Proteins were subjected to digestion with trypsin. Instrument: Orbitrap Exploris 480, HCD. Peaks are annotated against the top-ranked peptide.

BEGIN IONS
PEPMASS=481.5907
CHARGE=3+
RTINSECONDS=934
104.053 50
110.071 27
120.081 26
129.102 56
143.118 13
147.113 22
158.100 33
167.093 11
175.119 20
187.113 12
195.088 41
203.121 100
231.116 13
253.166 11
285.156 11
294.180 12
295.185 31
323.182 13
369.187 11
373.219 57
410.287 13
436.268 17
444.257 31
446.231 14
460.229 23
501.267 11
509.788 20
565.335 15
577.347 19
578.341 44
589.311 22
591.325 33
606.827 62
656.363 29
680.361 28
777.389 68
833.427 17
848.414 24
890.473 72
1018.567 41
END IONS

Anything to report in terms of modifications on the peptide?
Negative.

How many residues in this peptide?
13 amino acid residues.

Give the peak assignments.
{"immonium M": 104.053, "immonium H": 110.071, "immonium F": 120.081, "GH-CO internal": 167.093, "y1+": 175.119, "y3++": 187.113, "GH internal": 195.088, "a2+": 203.121, "b2+": 231.116, "GHK internal": 323.182, "y3+": 373.219, "GHKL internal": 436.268, "y4+": 444.257, "y9++": 509.788, "y5+": 591.325, "y11++": 606.827, "y12++": 656.363, "y7+": 777.389, "y8+": 890.473, "y9+": 1018.567}

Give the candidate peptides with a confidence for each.
1. MVGHKLGEFAPTR (confidence 99%)

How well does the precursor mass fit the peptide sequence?
m/z calculated: 481.5906. Resulting error: +0.2 ppm.

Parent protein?
Small ribosomal subunit protein uS19 (rpsS, B2UMT6), residues 66 to 78.